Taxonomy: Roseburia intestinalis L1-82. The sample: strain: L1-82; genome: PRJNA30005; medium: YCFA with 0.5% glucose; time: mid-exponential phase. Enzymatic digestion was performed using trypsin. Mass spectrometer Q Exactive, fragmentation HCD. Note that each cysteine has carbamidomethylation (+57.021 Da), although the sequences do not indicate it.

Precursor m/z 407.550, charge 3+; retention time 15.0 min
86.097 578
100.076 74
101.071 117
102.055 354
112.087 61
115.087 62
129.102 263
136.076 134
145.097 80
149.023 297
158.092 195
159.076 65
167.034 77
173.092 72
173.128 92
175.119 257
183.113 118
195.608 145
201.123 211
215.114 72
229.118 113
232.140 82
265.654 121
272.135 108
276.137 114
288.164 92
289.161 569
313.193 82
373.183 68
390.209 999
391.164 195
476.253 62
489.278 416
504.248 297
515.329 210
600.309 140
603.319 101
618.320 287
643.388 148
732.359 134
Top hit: M(+15.99)KDIVEVTGGR (prob. 98%)
PTMs: oxidation on M1 | Chemical formula: C50H89N15O18S | Theoretical neutral mass: 1219.6231 Da | Explained intensity: 76% | Cleavages seen: 9 of 10 | Protein match: Small ribosomal subunit protein uS4 (rpsD, C7GCX6) | Residues: 146-156 | Taxon: Roseburia intestinalis | Observed mass: 1219.628 Da
Assigned peaks:
m/z 86.097: L/I immonium
m/z 102.055: E immonium
m/z 112.087: R-NH3 immonium
m/z 158.092: y1-NH3
m/z 159.076: internal TG
m/z 173.128: internal VT-CO
m/z 175.119: y1
m/z 183.113: internal VT-H2O
m/z 195.608: y4 2+
m/z 201.123: internal VT
m/z 215.114: y2-NH3
m/z 229.118: internal DI
m/z 232.140: y2
m/z 272.135: y3-NH3
m/z 276.137: b2
m/z 289.161: y3
m/z 373.183: y4-NH3
m/z 390.209: y4
m/z 391.164: b3
m/z 476.253: a4
m/z 489.278: y5
m/z 504.248: b4
m/z 600.309: y6-H2O
m/z 603.319: b5
m/z 618.320: y6
m/z 732.359: b6